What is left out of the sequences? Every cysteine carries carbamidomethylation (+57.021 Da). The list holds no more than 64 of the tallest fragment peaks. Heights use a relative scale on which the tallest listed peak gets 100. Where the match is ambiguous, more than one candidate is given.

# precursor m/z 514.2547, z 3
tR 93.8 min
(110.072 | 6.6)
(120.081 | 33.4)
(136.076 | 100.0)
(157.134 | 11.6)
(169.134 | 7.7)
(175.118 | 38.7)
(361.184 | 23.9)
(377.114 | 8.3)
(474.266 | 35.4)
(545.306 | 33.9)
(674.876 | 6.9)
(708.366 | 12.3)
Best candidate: LMTCDVLYALADR, strong
Molecular formula: C66H109N17O21S2
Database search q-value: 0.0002
Precursor neutral mass: 1539.742 Da
Order not fixed by the main ion series: L1-L7, A11-D12
Identified fragments:
ion	m/z
y1	175.118
y3	361.184
y4	474.266
y5	545.306
y6	708.366
internal TCD	377.114
imm. Y	136.076

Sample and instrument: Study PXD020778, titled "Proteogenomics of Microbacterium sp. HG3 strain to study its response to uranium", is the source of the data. organism=Microbacterium sp. The proteins had been digested by trypsin. Analysis was carried out on Q Exactive HF.